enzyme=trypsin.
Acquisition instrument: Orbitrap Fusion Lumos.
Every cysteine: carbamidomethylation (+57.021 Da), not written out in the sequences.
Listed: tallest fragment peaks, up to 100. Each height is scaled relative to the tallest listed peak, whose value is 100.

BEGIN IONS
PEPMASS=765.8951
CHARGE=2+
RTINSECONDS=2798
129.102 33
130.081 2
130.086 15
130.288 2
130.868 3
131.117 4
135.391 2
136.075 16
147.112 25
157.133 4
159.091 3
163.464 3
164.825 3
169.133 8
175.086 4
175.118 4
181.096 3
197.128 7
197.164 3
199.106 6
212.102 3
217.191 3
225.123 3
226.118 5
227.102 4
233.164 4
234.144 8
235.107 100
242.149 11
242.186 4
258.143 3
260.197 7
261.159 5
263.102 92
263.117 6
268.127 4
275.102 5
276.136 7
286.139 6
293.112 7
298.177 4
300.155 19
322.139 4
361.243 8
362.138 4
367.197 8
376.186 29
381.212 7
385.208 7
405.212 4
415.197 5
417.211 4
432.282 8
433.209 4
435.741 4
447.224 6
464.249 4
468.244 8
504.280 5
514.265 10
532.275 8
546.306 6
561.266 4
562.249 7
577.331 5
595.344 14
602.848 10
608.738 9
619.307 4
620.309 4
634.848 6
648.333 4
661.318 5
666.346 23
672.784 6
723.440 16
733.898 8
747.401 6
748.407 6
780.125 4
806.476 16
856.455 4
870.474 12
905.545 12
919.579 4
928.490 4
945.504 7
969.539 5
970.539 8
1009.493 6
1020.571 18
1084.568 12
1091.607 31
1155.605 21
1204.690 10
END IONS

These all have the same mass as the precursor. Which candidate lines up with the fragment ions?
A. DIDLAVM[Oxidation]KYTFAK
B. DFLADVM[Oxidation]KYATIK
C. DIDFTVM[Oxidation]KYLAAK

Choice B (DFLADVM[Oxidation]KYATIK). The matched b and y ions number 1 for A, 17 for B and 1 for C.

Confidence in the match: very strong, 99%
Peak identities: y1-H2O at 129.10; y1-NH3 at 130.09; immonium Y at 136.08; y1 at 147.11; FL-CO internal at 233.16; a2 at 235.11; y2-H2O at 242.19; y2 at 260.20; FL internal at 261.16; b2 at 263.10; M[Oxidation]K internal at 276.14; ADV internal at 286.14; LAD internal at 300.16; y3 at 361.24; DVM[Oxidation] internal at 362.14; b3 at 376.19; y4 at 432.28; y7++ at 435.74; b4 at 447.22; KYAT internal at 464.25; b5 at 562.25; y5-H2O at 577.33; y5 at 595.34; y11-CH4SO++ at 602.85; y11++ at 634.85; b6 at 661.32; y6 at 723.44; prec-CH4SO++ at 733.90; y7-CH4SO at 806.48; y7 at 870.47; y8-CH4SO at 905.55; y8 at 969.54; y9-CH4SO at 1020.57; y9 at 1084.57; y10-CH4SO at 1091.61; y10 at 1155.61; y11-CH4SO at 1204.69